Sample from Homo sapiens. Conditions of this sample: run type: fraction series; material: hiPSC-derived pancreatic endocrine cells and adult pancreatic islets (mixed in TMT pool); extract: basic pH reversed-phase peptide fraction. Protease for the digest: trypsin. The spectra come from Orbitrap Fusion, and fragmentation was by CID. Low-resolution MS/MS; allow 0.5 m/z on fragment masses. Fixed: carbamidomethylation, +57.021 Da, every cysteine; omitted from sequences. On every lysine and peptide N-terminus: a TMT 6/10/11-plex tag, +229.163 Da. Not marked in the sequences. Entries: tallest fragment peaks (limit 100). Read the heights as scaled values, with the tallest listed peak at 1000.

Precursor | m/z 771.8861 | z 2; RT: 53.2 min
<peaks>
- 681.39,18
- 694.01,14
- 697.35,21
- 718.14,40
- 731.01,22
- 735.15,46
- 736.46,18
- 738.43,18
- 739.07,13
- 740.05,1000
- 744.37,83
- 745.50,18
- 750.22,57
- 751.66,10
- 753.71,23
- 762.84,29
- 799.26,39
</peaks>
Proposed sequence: FCM(ox)DGVQTALR (60%)
Measured neutral mass: 1541.758 Da
Marked peaks: 744.37 [y(7)] | 799.26 [b(4)] | 762.84 [prec-H2O(2+)] | 745.50 [y(7)+i]